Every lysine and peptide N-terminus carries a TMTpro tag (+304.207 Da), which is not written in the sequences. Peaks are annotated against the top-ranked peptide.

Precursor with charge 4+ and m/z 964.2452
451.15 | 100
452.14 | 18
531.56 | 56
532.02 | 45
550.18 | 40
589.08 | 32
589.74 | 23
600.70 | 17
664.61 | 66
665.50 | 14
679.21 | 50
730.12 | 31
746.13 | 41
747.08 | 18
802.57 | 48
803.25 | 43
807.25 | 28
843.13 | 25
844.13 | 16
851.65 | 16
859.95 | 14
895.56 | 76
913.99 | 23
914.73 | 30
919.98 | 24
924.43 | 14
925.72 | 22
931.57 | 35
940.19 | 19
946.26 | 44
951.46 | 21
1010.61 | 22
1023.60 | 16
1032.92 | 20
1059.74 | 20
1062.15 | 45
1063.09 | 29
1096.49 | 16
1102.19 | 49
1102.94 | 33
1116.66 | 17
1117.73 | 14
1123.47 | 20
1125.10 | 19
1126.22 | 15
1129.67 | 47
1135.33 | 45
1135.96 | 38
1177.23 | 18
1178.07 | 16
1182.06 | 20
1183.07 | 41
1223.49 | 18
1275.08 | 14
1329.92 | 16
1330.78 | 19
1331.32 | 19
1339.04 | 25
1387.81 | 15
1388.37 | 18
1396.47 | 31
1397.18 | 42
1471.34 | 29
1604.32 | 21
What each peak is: 451.15 [y1], 452.14 [y1 13C], 550.18 [y2], 679.21 [y3], 730.12 [b5], 807.25 [y4], 859.95 [b14^2+], 895.56 [b15^2+], 1032.92 [y16^2+], 1062.15 [y7], 1063.09 [y7 13C], 1177.23 [y8], 1178.07 [y8 13C], 1182.06 [y19^2+], 1275.08 [b22^2+], 1339.04 [b23^2+], 1397.18 [b24^2+]
Peptide: ALIGALAGNNEYINAEGTNEQTQDPSAQEVK [0.90]
Theoretical neutral mass: 3852.9627 Da; Error: -2.8 ppm; Intensity explained: 31%; Bonds covered: 11 of 30; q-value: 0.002

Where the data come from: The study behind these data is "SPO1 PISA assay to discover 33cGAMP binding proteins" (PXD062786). Species sampled: Bacillus phage SPO1. The study asks which proteins in Bacillus phage SPO1-infected cell lysate bind the bacterial immune signal 3′3′-cGAMP, as part of discovering the anti-CBASS protein Acb4. Lysates were incubated with buffer, 3′3′-cGAMP or 3′3′-cGG, heated across a temperature gradient, and the soluble proteins were compared by TMT-multiplexed proteome integral solubility alteration (PISA) proteomics. Experimental condition: material: phage-infected cell lysate; extract: soluble protein after heat treatment (PISA); multiplexed conditions: buffer control, 3′3′-cGAMP 200 µM, 3′3′-cGG 200 µM; heat gradient 48–58 °C. Proteins were cut into peptides with trypsin. Spectra were recorded on Orbitrap Eclipse using CID fragmentation. Low-resolution MS/MS; allow 0.5 m/z on fragment masses.